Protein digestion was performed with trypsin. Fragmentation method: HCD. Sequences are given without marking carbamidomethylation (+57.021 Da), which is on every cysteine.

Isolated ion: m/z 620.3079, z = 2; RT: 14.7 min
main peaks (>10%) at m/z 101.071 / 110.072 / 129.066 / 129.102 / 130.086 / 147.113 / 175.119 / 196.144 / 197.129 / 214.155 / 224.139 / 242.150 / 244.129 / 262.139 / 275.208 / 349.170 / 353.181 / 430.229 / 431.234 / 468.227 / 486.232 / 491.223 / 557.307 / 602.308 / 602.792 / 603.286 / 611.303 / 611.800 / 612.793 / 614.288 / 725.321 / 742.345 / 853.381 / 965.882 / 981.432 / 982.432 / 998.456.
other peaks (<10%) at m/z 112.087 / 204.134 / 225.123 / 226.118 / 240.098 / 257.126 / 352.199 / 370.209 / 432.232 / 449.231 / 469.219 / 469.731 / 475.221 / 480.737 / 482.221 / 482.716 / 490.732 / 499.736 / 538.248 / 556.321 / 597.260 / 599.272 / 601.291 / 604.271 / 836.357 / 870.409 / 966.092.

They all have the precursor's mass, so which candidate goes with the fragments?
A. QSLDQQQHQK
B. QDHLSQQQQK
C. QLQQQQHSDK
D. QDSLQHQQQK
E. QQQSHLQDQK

Option C, QLQQQQHSDK.

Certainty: 0.99
Peak annotations: a1+ (101.071) | imm H (110.072) | y1-H2O+ (129.102) | y1-NH3+ (130.086) | y1+ (147.113) | a2+ (214.155) | b2-H2O+ (224.139) | b2-NH3+ (225.123) | b2+ (242.150) | y2-H2O+ (244.129) | int(QQ) (257.126) | y2+ (262.139) | y3+ (349.170) | b3-H2O+ (352.199) | b3-NH3+ (353.181) | b3+ (370.209) | y4-H2O+ (468.227) | b8-H2O++ (480.737) | y4+ (486.232) | y8-H2O++ (490.732) | y8-NH3++ (491.223) | y8++ (499.736) | b9-H2O++ (538.248) | y5-NH3+ (597.260) | precursor-H2O++ (611.303) | precursor-NH3++ (611.800) | y5+ (614.288) | y6-NH3+ (725.321) | y6+ (742.345) | y7-NH3+ (853.381) | y7+ (870.409) | y8-NH3+ (981.432) | y8-NH3+ M+1 (982.432) | y8+ (998.456)